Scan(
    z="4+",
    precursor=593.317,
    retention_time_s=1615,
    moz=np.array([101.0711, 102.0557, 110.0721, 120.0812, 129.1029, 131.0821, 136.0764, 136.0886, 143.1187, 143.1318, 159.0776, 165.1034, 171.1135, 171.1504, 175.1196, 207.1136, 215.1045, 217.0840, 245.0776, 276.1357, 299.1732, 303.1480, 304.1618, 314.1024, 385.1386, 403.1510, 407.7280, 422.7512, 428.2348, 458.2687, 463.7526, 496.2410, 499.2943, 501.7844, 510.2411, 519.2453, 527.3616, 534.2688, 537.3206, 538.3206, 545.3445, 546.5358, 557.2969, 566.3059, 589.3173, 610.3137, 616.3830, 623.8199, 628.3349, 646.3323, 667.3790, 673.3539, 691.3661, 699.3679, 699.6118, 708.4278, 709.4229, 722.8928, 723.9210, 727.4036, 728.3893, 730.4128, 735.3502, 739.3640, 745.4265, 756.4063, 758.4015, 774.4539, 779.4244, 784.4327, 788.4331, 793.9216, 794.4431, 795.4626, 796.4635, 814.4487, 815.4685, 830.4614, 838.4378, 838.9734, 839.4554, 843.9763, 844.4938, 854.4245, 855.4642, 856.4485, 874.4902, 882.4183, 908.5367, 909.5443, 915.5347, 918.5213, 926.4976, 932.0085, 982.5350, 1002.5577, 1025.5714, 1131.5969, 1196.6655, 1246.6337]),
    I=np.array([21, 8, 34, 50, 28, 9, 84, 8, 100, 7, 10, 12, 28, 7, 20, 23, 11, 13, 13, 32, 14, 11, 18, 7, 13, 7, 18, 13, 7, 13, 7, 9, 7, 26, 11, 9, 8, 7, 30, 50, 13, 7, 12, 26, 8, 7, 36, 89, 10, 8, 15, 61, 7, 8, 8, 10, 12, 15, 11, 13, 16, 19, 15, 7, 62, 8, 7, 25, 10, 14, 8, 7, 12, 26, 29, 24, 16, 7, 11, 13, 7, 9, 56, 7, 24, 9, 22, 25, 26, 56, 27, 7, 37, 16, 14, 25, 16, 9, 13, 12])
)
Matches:
1. GLQVEKEAAVVDESAVEAELKR, probability 0.90
Modifications: none | Monoisotopic mass: 2369.2438 Da | Organism: Acididesulfobacillus acetoxydans | Precursor neutral mass: 2369.239 Da
Fragment matches: immonium Q = 101.0711 | immonium E = 102.0557 | int SA-CO = 131.0821 | a2 = 143.1187 | int SA = 159.0776 | b2 = 171.1135 | y1 = 175.1196 | int VD = 215.1045 | int ES = 217.0840 | int DE = 245.0776 | b3 = 299.1732 | int DESA = 403.1510 | y7++ = 422.7512 | b8++ = 428.2348 | y8++ = 458.2687 | b9++ = 463.7526 | y9++ = 501.7844 | y4 = 545.3445 | y10-H2O++ = 557.2969 | y10++ = 566.3059 | y5 = 616.3830 | y11++ = 623.8199 | y12++ = 673.3539 | y19+++ = 691.3661 | y13++ = 722.8928 | y6-H2O = 727.4036 | y6-NH3 = 728.3893 | y6 = 745.4265 | y14++ = 758.4015 | b7 = 784.4327 | y15++ = 793.9216 | b8-NH3 = 838.4378 | y7 = 844.4938 | b8 = 855.4642 | y8 = 915.5347 | b9 = 926.4976 | y9 = 1002.5577 | b10 = 1025.5714 | y10 = 1131.5969 | y11 = 1246.6337

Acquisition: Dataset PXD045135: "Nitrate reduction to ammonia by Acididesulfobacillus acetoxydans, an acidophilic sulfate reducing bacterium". The analysed material came from Acididesulfobacillus acetoxydans. Cells sonicated, proteins reduced, alkylated, captured by protein aggregation capture, trypsin digested, C8 cleanup; nanoLC EASY-nLC1000 C18 50 min gradient, Orbitrap Exploris 480 DDA, MaxQuant LFQ. For digestion, trypsin was used. Acquisition details: instrument Orbitrap Exploris 480, fragmentation HCD.